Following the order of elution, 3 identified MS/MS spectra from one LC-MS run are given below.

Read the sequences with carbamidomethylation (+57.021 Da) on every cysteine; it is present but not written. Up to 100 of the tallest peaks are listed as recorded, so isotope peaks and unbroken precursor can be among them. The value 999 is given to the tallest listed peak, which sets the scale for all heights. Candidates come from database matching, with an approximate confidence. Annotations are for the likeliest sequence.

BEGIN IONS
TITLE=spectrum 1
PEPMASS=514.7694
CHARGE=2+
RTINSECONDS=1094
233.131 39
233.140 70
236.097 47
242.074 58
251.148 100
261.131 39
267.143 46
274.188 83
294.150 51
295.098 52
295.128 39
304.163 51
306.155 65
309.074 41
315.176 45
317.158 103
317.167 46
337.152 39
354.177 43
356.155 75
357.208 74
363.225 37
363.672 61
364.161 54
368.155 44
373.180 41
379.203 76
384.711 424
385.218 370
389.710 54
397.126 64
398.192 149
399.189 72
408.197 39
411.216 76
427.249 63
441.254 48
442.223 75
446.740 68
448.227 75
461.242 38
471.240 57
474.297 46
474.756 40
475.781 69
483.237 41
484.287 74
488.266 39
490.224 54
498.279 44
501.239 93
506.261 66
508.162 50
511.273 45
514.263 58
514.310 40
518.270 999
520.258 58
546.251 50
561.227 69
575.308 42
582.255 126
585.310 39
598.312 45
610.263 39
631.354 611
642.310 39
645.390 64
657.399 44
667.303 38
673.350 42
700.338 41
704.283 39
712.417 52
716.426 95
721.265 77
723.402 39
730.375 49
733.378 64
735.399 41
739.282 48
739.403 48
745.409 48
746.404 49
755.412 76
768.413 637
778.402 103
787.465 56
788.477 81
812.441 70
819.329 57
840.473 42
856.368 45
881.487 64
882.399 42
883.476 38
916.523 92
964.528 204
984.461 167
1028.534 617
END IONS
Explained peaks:
461.242  y4
518.270  y5 +G
631.354  y6 +L
768.413  y7 +H
384.711  y7 2+
881.487  y8 +I
441.254  y8 2+
261.131  b2 +M[Oxidation]I
398.192  b3 +H
511.273  b4 +L
373.180  y3-NH3
501.239  y5-NH3
233.131  a2
506.261  parent-NH3 2+
1028.534  parent
Sequences that fit:
- M[Oxidation]IHLGANTR: 0.99

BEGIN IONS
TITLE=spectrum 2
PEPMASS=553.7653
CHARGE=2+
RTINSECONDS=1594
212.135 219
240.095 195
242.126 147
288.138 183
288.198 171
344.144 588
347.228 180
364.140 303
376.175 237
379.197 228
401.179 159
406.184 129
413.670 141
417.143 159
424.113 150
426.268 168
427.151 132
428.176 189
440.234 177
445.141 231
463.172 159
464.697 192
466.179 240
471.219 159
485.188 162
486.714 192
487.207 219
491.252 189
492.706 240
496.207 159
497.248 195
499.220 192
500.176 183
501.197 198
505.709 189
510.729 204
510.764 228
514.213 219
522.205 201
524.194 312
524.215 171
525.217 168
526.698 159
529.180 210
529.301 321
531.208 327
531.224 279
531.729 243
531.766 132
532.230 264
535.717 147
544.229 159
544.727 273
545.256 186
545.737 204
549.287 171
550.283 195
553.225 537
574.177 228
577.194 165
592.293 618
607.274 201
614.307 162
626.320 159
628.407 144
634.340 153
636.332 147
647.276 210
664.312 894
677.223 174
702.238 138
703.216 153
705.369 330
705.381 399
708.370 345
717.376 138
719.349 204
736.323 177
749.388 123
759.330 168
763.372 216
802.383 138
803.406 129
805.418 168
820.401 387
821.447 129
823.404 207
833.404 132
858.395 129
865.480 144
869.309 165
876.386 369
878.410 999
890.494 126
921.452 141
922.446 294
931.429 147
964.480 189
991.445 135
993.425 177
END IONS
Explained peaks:
549.287  y4
664.312  y5 +D
763.372  y6 +V
878.410  y7 +D
993.425  y8 +D
344.144  b3 +LDD
647.276  y5-NH3
545.256  parent-NH3 2+
Sequences that fit:
- LDDVDLTCR: 0.90

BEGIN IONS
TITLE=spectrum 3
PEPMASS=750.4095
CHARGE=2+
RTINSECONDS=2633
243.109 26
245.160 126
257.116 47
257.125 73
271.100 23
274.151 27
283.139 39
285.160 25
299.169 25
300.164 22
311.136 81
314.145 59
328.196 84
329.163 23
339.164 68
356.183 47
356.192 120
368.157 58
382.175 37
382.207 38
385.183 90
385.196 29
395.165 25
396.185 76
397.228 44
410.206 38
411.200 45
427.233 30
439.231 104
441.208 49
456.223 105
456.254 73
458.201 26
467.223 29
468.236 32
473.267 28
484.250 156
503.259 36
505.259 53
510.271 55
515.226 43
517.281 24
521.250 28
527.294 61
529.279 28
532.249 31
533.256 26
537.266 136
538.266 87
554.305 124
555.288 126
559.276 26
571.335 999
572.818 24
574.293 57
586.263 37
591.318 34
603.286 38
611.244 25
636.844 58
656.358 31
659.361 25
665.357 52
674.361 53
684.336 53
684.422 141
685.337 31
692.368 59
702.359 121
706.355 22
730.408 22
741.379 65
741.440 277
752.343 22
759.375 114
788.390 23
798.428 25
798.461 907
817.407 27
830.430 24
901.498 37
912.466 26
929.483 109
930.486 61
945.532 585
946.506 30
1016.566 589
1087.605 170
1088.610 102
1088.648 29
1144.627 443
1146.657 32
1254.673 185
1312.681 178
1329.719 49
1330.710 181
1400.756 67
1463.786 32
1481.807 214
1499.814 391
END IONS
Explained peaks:
571.335  y4
684.422  y5 +L
741.440  y6 +G
798.461  y7 +G
945.532  y8 +F
473.267  y8 2+
1016.566  y9 +A
1087.605  y10 +A
1144.627  y11 +G
572.818  y11 2+
636.844  y12 2+ +Q
665.357  y13 2+ +G
356.192  b4
484.250  b6 +GA
555.288  b7 +A
702.359  b8 +F
759.375  b9 +G
929.483  b11 +GL
554.305  y4-NH3
1312.681  y13-NH3
692.368  y14-NH3 2+
339.164  b4-NH3
396.185  b5-NH3
467.223  b6-NH3
912.466  b11-NH3
328.196  a4
456.254  a6
527.294  a7
674.361  a8
1499.814  parent
243.109  internal GQG
257.125  internal AGQ
314.145  internal AGQG
930.486  b11 iso1
1088.610  y10 iso1
Sequences that fit:
- VAGQGAAFGGLPWLR: 0.99

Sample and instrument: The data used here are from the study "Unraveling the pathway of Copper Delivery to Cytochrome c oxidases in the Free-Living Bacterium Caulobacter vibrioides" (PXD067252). Taxonomy: Caulobacter vibrioides NA1000. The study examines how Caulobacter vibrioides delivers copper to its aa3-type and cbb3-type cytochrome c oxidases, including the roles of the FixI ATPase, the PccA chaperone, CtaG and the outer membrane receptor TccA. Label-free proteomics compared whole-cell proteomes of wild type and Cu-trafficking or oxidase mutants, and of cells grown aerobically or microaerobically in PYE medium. Conditions of this sample: strain: NA1000; material: whole cells. Protein cleavage by trypsin. Instrument = timsTOF Pro.